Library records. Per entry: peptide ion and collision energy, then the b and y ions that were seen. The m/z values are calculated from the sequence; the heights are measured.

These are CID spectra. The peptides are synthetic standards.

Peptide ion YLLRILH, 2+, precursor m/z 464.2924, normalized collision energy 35
156.0768:0.450 = y1
269.1608:0.070 = y2
269.6766:0.010 = y4(2+)
277.1547:0.130 = b2
326.2187:0.090 = y5(2+)
382.2449:0.160 = y3
390.2387:0.040 = b3
538.3460:0.120 = y4
546.3398:0.090 = b4
651.4301:0.660 = y5
659.4239:0.130 = b5
764.5141:0.060 = y6
772.5080:1.000 = b6

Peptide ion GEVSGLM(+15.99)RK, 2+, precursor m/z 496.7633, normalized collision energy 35
187.0713:0.211 = b2
286.1397:0.079 = b3
303.2139:0.053 = y2
310.6811:0.026 = y5(2+)
354.1971:0.263 = y6(2+)
373.1718:0.079 = b4
403.7313:1.000 = y7(2+)
430.1932:0.026 = b5
450.2493:0.079 = y3
468.2526:0.026 = y8(2+)
563.3334:0.053 = y4
620.3549:0.263 = y5
690.3127:0.053 = b7
707.3868:0.421 = y6
806.4553:0.105 = y7
846.4138:0.053 = b8

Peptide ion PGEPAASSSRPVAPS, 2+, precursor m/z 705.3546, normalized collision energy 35
203.1026:0.060 = y2
274.1397:0.050 = y3
284.1241:0.340 = b3
381.1768:0.050 = b4
452.2140:0.050 = b5
470.2609:0.110 = y5
519.2542:0.020 = b11(2+)
523.2511:0.180 = b6
563.7962:0.470 = y12(2+)
568.7884:0.110 = b12(2+)
604.3069:0.560 = b13(2+)
610.2831:0.090 = b7
626.3621:0.090 = y6
628.3175:0.030 = y13(2+)
652.8333:0.120 = b14(2+)
656.8282:0.010 = y14(2+)
697.3151:0.050 = b8
713.3940:0.130 = y7
784.3472:0.020 = b9
800.4261:0.310 = y8
887.4581:0.640 = y9
940.4483:0.260 = b10
958.4952:0.350 = y10
1029.5323:0.100 = y11
1126.5851:1.000 = y12
1136.5695:0.140 = b12
1207.6066:0.420 = b13
1255.6277:0.020 = y13
1312.6492:0.040 = y14

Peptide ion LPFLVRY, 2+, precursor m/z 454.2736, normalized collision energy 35
182.0812:0.030 = y1
211.1441:0.090 = b2
338.1823:0.040 = y2
349.2052:0.130 = y5(2+)
358.2125:0.080 = b3
363.7367:0.100 = b6(2+)
397.7316:1.000 = y6(2+)
437.2507:0.190 = y3
471.2966:0.020 = b4
550.3348:0.120 = y4
570.3650:0.010 = b5
697.4032:0.320 = y5
726.4661:0.050 = b6
794.4559:0.080 = y6

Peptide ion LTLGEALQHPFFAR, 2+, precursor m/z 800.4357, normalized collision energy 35
246.1561:0.030 = y2
385.2445:0.010 = b4
393.2245:0.050 = y3
451.7352:0.010 = y7(2+)
482.2665:0.050 = b9(2+)
508.2773:0.020 = y8(2+)
514.2871:0.030 = b5
530.7929:0.060 = b10(2+)
540.2929:0.060 = y4
543.7958:0.070 = y9(2+)
585.3243:0.060 = b6
604.3271:0.010 = b11(2+)
608.3171:0.070 = y10(2+)
636.8278:0.140 = y11(2+)
637.3456:1.000 = y5
693.3699:0.360 = y12(2+)
698.4083:0.110 = b7
713.3799:0.020 = b13(2+)
743.8937:0.150 = y13(2+)
774.4045:0.800 = y6
826.4669:0.100 = b8
902.4631:0.430 = y7
963.5258:0.570 = b9
1015.5472:0.290 = y8
1060.5786:0.040 = b10
1086.5844:0.240 = y9
1207.6470:0.050 = b11
1215.6270:0.050 = y10
1272.6484:0.090 = y11
1354.7155:0.050 = b12
1385.7324:0.030 = y12
1425.7526:0.060 = b13

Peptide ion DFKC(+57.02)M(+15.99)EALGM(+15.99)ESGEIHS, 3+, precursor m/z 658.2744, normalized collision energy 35
243.1088:0.087 = y2
263.1026:0.043 = b2
271.6321:0.033 = y5(2+)
276.1178:0.022 = b4(2+)
315.1481:0.033 = y6(2+)
349.6355:0.022 = b5(2+)
356.1928:0.098 = y3
379.6694:0.043 = y7(2+)
391.1976:0.033 = b3
414.1568:0.065 = b6(2+)
449.6753:0.152 = b7(2+)
453.1871:0.174 = y8(2+)
481.6978:0.185 = y9(2+)
485.2354:0.141 = y4
506.2173:0.228 = b8(2+)
534.7281:0.185 = b9(2+)
538.2399:0.174 = y10(2+)
542.2569:0.435 = y5
551.2283:0.087 = b4
573.7584:0.196 = y11(2+)
608.2458:0.565 = b10(2+)
629.2889:1.000 = y6
638.2797:0.261 = y12(2+)
672.7671:0.130 = b11(2+)
698.2637:0.109 = b5
711.7974:0.054 = y13(2+)
716.2831:0.293 = b12(2+)
744.7938:0.098 = b13(2+)
758.3315:0.424 = y7
791.8127:0.174 = y14(2+)
809.3151:0.239 = b14(2+)
827.3062:0.109 = b6
855.8602:0.272 = y15(2+)
865.8572:0.283 = b15(2+)
898.3433:0.272 = b7
905.3669:0.152 = y8
929.3944:0.065 = y16(2+)
934.3866:0.217 = b16(2+)
962.3884:0.467 = y9
1011.4274:0.228 = b8
1068.4489:0.076 = b9
1075.4724:0.098 = y10
1146.5095:0.011 = y11

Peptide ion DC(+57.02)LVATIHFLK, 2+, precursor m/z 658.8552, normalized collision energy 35
260.1969:0.030 = y2
276.0649:0.200 = b2
389.1489:0.360 = b3
407.2653:0.130 = y3
415.2502:0.020 = y7(2+)
488.2173:0.160 = b4
521.3264:0.060 = y9(2+)
529.2604:0.020 = b9(2+)
544.3242:0.200 = y4
559.2545:0.070 = b5
601.3417:0.200 = y10(2+)
758.4559:0.320 = y6
773.3862:0.020 = b7
829.4930:1.000 = y7
910.4451:0.140 = b8
928.5615:0.560 = y8
1041.6455:0.250 = y9
1057.5135:0.090 = b9
1170.5975:0.130 = b10

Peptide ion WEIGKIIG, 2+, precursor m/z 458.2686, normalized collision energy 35
189.1234:0.060 = y2
215.6548:0.070 = y4(2+)
302.2074:0.020 = y3
316.1292:0.680 = b2
364.2105:0.020 = b6(2+)
420.7525:0.480 = b7(2+)
429.2133:0.150 = b3
430.3024:0.070 = y4
486.2347:0.010 = b4
487.3239:0.320 = y5
600.4079:1.000 = y6
614.3297:0.040 = b5
727.4138:0.230 = b6
729.4505:0.070 = y7
840.4978:0.020 = b7

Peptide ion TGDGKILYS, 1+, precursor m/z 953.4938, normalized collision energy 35
331.1248:0.010 = b4
459.2198:0.100 = b5
495.2813:0.020 = y4
572.3038:0.240 = b6
623.3763:0.020 = y5
680.3978:0.120 = y6
685.3879:0.520 = b7
795.4247:0.060 = y7
848.4512:1.000 = b8

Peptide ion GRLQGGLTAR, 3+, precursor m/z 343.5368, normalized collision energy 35
174.1055:0.387 = y3(2+)
175.1190:1.000 = y1
214.1299:0.290 = b2
228.1399:0.581 = b4(2+)
230.6475:0.419 = y4(2+)
246.1561:0.645 = y2
256.6506:0.226 = b5(2+)
259.1583:0.161 = y5(2+)
285.1613:0.581 = b6(2+)
287.6690:0.355 = y6(2+)
327.2139:0.742 = b3
347.2037:0.129 = y3
392.2272:0.774 = b8(2+)
408.2403:0.097 = y8(2+)
427.7458:0.065 = b9(2+)
455.2725:0.452 = b4
460.2878:0.709 = y4
512.2939:0.290 = b5
517.3093:0.161 = y5
569.3154:0.387 = b6
574.3307:0.484 = y6
682.3995:0.194 = b7

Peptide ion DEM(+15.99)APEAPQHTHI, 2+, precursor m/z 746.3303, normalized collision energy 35
245.0768:0.010 = b2
269.1608:0.020 = y2
370.2085:0.030 = y3
392.1122:0.240 = b3
463.1493:0.140 = b4
507.2674:0.050 = y4
515.2593:0.110 = y9(2+)
550.7778:0.040 = y10(2+)
560.2021:0.010 = b5
624.2955:0.130 = y11(2+)
635.3260:0.010 = y5
680.7830:0.260 = b12(2+)
689.2447:0.240 = b6
732.3787:0.510 = y6
760.2818:0.090 = b7
803.4158:0.200 = y7
932.4584:0.030 = y8
985.3931:0.020 = b9
1029.5112:1.000 = y9
1100.5483:0.170 = y10
1122.4520:0.050 = b10
1223.4998:0.040 = b11

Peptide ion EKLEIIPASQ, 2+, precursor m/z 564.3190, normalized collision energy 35
234.1084:0.070 = y2
371.2289:0.020 = b3
402.1983:1.000 = y4
447.7684:0.030 = b8(2+)
491.2844:0.130 = b9(2+)
500.2715:0.190 = b4
515.2824:0.340 = y5
613.3555:0.160 = b5
628.3665:0.030 = y6
726.4396:0.630 = b6
757.4091:0.010 = y7
870.4931:0.030 = y8
894.5295:0.060 = b8
981.5615:0.100 = b9

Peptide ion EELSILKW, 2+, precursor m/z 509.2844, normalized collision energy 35
205.0972:0.981 = y1
259.0925:0.057 = b2
333.1921:0.660 = y2
372.1765:0.057 = b3
380.2418:0.170 = y6(2+)
407.2395:0.113 = b7(2+)
444.7631:0.076 = y7(2+)
446.2762:1.000 = y3
459.2086:0.076 = b4
559.3602:0.453 = y4
572.2926:0.038 = b5
646.3923:0.396 = y5
685.3767:0.151 = b6
759.4763:0.226 = y6
813.4716:0.528 = b7
888.5189:0.019 = y7